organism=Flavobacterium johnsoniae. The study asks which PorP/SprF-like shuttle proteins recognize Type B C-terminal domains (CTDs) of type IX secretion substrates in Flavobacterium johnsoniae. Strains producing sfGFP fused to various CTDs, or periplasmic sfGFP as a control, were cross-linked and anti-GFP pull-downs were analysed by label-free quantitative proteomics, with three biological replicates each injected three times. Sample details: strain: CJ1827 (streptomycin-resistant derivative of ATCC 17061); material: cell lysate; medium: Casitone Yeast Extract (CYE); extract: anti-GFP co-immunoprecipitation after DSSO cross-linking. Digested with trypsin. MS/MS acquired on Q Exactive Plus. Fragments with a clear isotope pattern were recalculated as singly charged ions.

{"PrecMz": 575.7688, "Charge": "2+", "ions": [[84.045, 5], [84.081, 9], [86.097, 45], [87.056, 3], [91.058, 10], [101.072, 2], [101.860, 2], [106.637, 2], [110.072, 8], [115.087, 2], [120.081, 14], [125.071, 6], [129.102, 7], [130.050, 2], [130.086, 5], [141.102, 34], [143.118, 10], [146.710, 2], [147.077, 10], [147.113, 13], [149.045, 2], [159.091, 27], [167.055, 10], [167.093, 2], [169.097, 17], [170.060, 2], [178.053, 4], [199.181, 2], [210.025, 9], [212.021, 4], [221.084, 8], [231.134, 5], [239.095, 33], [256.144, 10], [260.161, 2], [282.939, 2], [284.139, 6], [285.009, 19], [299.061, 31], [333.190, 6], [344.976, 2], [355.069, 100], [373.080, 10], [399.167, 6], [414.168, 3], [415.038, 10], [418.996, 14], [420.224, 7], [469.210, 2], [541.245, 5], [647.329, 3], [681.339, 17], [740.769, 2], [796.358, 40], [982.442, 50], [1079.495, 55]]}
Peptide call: APWDGGFSWK 0.99
Chemical formula: C56H71N13O14
Monoisotopic mass: 1149.5243 Da
Bond coverage: 7 of 9
From protein: Peptidase family M1 (SAMN05444388_110119, A0A1M5SSK7)
Position in protein: 142-151
Species: Flavobacterium johnsoniae
Measured neutral mass: 1149.523 Da
Fragment matches:
| m/z | ion |
|---|---|
| 84.081 | Imm-K-NH3 |
| 120.081 | Imm-F |
| 129.102 | y1-H2O |
| 130.086 | y1-NH3 |
| 141.102 | a2 |
| 147.113 | y1 |
| 159.091 | Imm-W |
| 169.097 | b2 |
| 333.190 | y2 |
| 399.167 | PWD internal |
| 420.224 | y3 |
| 681.339 | y6 |
| 796.358 | y7 |
| 982.442 | y8 |
| 1079.495 | y9 |